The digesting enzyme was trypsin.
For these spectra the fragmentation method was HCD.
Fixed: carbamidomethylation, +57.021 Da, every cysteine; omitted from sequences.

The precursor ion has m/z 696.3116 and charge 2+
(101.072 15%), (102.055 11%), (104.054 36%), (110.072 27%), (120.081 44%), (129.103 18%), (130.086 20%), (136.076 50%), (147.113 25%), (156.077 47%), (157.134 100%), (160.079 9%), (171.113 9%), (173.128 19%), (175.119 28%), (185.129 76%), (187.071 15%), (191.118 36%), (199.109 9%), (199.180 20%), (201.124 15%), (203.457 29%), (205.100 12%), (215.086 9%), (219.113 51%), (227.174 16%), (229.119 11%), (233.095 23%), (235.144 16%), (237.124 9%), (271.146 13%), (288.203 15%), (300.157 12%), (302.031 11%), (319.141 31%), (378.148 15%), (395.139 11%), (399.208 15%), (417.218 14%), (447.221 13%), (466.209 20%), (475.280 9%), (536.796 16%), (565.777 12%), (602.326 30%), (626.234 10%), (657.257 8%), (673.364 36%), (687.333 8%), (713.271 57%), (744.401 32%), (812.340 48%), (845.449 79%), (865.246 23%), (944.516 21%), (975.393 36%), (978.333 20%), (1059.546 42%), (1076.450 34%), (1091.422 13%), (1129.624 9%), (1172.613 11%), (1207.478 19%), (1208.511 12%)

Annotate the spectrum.
immonium M 104.054
immonium H 110.072
immonium F 120.081
immonium Y 136.076
y1 156.077
a2 157.134
b2 185.129
MT-CO internal 205.100
MT-H2O internal 215.086
MT internal 233.095
y2 319.141
SCF internal 395.139
b4-H2O 399.208
b4 417.218
y3 466.209
y4 626.234
y5 713.271
y6 812.340
y7 975.393
y8 1076.450
y9 1207.478

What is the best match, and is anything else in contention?
1. AIMTYVSCFYH, confident, 99%

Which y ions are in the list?
y1, y2, y3, y4, y5, y6, y7, y8 and y9.

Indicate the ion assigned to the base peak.
m/z 157.134 represents a2, namely the first 2 residues (AI), charge 1+, minus CO.

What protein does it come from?
Alpha-actinin-2 (ACTN2, P35609), residues 244 to 254 (shared; other genes: 1).

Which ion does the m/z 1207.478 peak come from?
m/z 1207.478, ion y9, the last 9 residues (MTYVSCFYH), charge 1+.